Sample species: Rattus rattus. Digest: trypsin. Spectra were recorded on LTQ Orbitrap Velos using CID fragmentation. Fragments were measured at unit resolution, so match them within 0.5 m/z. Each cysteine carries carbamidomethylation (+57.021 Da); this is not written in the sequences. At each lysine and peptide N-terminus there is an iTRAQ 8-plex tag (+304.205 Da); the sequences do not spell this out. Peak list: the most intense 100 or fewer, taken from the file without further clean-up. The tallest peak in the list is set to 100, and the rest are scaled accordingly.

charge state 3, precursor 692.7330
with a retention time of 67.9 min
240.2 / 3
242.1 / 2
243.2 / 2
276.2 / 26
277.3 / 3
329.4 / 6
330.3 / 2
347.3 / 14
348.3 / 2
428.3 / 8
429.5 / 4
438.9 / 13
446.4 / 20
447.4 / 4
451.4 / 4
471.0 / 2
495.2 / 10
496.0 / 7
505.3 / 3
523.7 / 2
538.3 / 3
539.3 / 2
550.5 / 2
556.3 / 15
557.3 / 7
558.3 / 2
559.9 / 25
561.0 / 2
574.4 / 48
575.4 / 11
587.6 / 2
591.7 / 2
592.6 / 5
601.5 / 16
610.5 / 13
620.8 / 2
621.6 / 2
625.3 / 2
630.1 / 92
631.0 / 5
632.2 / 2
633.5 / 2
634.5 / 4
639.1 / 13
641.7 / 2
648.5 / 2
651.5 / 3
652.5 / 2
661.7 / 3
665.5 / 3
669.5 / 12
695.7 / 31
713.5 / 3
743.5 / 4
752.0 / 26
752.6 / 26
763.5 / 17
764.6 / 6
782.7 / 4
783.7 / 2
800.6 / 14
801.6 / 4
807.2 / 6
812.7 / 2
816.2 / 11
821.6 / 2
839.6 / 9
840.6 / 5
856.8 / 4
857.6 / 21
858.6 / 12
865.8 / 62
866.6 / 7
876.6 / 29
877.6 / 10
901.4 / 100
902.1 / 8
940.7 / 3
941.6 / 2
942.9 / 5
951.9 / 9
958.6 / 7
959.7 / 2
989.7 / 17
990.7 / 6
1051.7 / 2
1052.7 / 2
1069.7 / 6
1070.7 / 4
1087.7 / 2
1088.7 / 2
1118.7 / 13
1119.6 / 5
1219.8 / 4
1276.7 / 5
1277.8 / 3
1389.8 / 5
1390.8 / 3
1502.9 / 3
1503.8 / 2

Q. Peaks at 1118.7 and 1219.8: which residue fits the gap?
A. A difference of 101.1 is observed; it matches threonine (T), residue mass 101.0.

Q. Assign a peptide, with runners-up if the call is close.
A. TVEELLETGLIQVATR (confidence 99%)

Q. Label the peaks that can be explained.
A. [(276.2, "y2"), (347.3, "y3"), (428.3, "y4-H2O"), (438.9, "b5++"), (446.4, "y4"), (447.4, "y4 isotope"), (505.3, "b2"), (556.3, "y5-H2O"), (557.3, "y5-H2O isotope"), (559.9, "b7++"), (574.4, "y5"), (575.4, "y5 isotope"), (610.5, "b8++"), (630.1, "b9-H2O++"), (634.5, "b3"), (639.1, "b9++"), (669.5, "y6-H2O"), (695.7, "b10++"), (752.0, "b11++"), (763.5, "b4"), (764.6, "b4 isotope"), (800.6, "y7"), (801.6, "y7 isotope"), (816.2, "b12++"), (839.6, "y8-H2O"), (857.6, "y8"), (858.6, "y8 isotope"), (865.8, "b13++"), (876.6, "b5"), (877.6, "b5 isotope"), (901.4, "b14++"), (951.9, "b15++"), (958.6, "y9"), (959.7, "y9 isotope"), (989.7, "b6"), (990.7, "b6 isotope"), (1069.7, "y10-H2O"), (1087.7, "y10"), (1118.7, "b7"), (1119.6, "b7 isotope"), (1219.8, "b8"), (1276.7, "b9"), (1277.8, "b9 isotope"), (1389.8, "b10"), (1390.8, "b10 isotope"), (1502.9, "b11"), (1503.8, "b11 isotope")]

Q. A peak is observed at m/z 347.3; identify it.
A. m/z 347.3: y3, the last 3 residues (ATR), charge 1+.